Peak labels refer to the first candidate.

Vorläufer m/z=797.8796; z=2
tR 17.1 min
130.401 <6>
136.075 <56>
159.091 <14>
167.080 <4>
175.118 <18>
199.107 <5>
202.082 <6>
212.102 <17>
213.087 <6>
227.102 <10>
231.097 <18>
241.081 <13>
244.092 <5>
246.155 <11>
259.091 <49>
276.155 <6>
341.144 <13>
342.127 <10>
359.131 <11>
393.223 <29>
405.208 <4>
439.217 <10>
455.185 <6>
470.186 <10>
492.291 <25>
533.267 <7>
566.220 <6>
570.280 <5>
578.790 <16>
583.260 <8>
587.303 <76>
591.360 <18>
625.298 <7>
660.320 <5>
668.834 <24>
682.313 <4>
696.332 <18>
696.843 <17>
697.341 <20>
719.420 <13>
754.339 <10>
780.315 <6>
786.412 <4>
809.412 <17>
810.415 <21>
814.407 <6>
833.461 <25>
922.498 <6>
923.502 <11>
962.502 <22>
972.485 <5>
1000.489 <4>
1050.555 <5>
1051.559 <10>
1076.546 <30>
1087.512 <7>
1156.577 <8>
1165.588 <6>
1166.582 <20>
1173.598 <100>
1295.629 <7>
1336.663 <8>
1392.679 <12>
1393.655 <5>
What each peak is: 136.08 Y immonium, 175.12 y1, 212.10 internal-PN, 231.10 a2, 241.08 b2-H2O, 244.09 internal-NE, 246.16 y2, 259.09 b2, 341.14 internal-PNE, 393.22 y3, 455.19 internal-PNEN, 492.29 y4, 578.79 y10-NH3++, 587.30 y10++, 591.36 y5, 660.32 y11-NH3++, 668.83 y11++, 682.31 internal-PNENQV, 719.42 y6, 833.46 y7, 962.50 y8, 1076.55 y9, 1156.58 y10-NH3, 1173.60 y10, 1336.66 y11
Call: EEYPNENQVVFAR - confident, 99%
Mods: none | Formula: C70H103N19O24 | Monoisotopic mass: 1593.7423 Da | Error: +1.4 ppm | Bond coverage: 11 of 12 | Protein match: Endoplasmic reticulum resident protein 44 (ERP44, A0A8C0P2G7) | Position in protein: 147-159 | Observed mass: 1593.745 Da

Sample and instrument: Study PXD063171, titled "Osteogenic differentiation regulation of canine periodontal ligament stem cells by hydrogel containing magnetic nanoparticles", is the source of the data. Sample origin: Canis lupus lupus. The study tests whether an injectable silk fibroin hydrogel containing magnetic nanohydroxyapatite and/or osteogenic growth peptide promotes osteogenic differentiation of canine periodontal ligament stem cells. Proteomics of cells cultured with the different hydrogel formulations was used to identify the signalling pathways involved. Sample conditions: material: periodontal ligament stem cells. Protease for the digest: trypsin. Instrument for these spectra: Q Exactive.